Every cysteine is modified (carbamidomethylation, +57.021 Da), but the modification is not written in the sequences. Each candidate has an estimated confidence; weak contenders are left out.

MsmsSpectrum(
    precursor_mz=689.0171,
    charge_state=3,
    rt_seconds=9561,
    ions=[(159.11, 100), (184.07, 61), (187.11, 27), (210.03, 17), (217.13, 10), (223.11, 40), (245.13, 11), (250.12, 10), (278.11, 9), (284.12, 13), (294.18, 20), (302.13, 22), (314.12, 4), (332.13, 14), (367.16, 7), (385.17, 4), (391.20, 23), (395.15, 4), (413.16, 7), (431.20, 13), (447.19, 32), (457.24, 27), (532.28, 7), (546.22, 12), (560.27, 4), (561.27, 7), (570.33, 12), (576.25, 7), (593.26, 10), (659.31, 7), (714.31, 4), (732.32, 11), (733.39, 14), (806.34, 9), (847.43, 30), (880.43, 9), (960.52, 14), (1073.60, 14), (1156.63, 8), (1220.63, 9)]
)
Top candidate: SVDPSM[+15.9949]VLM[+15.9949]LLNYLYFK
Estimated confidence: near certain, 99%
Monoisotopic mass: 2064.0312 Da
Backbone bonds with an ion: 10 of 16
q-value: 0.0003
Organism: Salmo salar
Precursor neutral mass: 2064.029 Da
Explained peaks: 159.11 is a2+, 187.11 is b2+, 250.12 is int(NY-CO), 278.11 is int(NY), 284.12 is b3-H2O+, 294.18 is y2+, 302.13 is b3+, 314.12 is int(PSM[+15.9949]-H2O), 332.13 is int(PSM[+15.9949]), 391.20 is int(LNY), 431.20 is int(PSM[+15.9949]V), 457.24 is y3+, 570.33 is y4+, 714.31 is b7-H2O+, 732.32 is b7+, 733.39 is y5+, 847.43 is y6+, 960.52 is y7+, 1073.60 is y8+

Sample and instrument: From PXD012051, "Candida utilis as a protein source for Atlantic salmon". In terms of species, the sample is from Salmo salar. Recorded for this sample: material: blood plasma. Enzyme: trypsin. Mass spectrometer: Q Exactive.